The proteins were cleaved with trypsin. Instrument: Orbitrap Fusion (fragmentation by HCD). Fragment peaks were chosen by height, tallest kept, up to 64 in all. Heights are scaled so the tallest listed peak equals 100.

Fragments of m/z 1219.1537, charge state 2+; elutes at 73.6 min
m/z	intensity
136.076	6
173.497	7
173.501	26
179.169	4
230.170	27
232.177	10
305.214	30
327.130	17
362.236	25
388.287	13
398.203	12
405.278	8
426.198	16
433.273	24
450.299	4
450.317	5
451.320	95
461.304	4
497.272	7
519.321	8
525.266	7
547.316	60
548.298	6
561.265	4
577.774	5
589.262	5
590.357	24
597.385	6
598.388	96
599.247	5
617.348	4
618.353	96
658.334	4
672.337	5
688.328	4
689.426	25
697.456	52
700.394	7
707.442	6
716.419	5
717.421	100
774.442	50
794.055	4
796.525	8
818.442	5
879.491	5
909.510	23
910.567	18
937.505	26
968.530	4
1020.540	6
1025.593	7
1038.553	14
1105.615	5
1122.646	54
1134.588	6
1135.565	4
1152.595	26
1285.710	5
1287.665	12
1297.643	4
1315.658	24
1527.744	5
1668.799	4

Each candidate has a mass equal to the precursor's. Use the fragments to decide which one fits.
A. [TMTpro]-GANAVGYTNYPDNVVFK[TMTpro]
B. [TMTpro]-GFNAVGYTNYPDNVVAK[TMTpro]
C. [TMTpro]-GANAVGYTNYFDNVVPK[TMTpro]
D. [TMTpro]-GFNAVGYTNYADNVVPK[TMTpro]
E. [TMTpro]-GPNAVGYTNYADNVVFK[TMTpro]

A, sequence [TMTpro]-GANAVGYTNYPDNVVFK[TMTpro].

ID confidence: 99%
Ion assignments:
136.076	immonium Y
305.214	intact tag
327.130	int(PDN)
362.236	b1
405.278	a2
426.198	int(PDNV)
433.273	b2
451.320	y1
519.321	a3
525.266	int(PDNVV)
547.316	b3
590.357	a4
598.388	y2
618.353	b4
672.337	int(PDNVVF)
689.426	a5
697.456	y3
717.421	b5
774.442	b6
796.525	y4
909.510	a7
910.567	y5
937.505	b7
1020.540	b8-H2O
1025.593	y6
1038.553	b8
1105.615	y7-NH3
1122.646	y7
1134.588	b9-H2O
1135.565	b9-NH3
1152.595	b9
1285.710	y8
1287.665	a10
1297.643	b10-H2O
1315.658	b10
1527.744	b12